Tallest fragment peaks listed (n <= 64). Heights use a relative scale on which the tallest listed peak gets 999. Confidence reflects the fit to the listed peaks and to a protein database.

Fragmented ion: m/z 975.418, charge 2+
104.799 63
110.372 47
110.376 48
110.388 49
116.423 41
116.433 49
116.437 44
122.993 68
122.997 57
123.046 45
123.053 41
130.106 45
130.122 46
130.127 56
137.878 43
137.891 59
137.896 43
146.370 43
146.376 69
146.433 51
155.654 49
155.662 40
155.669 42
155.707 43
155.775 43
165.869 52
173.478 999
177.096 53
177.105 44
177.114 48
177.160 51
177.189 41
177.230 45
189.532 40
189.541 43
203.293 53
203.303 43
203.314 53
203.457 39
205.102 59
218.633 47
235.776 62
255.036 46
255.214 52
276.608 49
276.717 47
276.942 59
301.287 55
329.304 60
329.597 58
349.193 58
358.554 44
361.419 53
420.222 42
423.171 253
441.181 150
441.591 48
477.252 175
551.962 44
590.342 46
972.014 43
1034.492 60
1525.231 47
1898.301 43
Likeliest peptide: [Gln->pyro-Glu]-QPMTLDSC[Carbamidomethyl]EEDAIGAAMK
P(correct): 90%
Mods: cyclisation to pyroglutamate on the N-terminus and carbamidomethylation on C8; Theoretical neutral mass: 1948.8217 Da; From protein: Heterodisulfide reductase, iron-sulfur-binding subunit, putative (DVU_0849, Q72DT0); Stretches of unproven order: Q1-T4, L5-C8, E9-A12, A16-K18
Explained peaks: [(349.193, "y3"), (420.222, "y4"), (423.171, "b4-H2O"), (441.181, "b4"), (477.252, "y5"), (590.342, "y6"), (1034.492, "y10")]

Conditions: The material is from Nitratidesulfovibrio vulgaris str. Hildenborough. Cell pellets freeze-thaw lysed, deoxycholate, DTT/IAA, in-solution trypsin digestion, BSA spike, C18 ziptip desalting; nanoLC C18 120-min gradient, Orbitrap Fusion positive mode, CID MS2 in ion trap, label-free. Conditions of this sample: strain: Hildenborough DSM 644; material: whole cell pellet; treatment: no sulfamethoxazole; dose: 0 µM; medium: hydrogen, acetate, sulfate; time: day 31, late stationary phase; extract: tryptic digest of crude extract. Digestion protease: trypsin. The peptide ions were fragmented by HCD; the mass spectrometer was Orbitrap Fusion.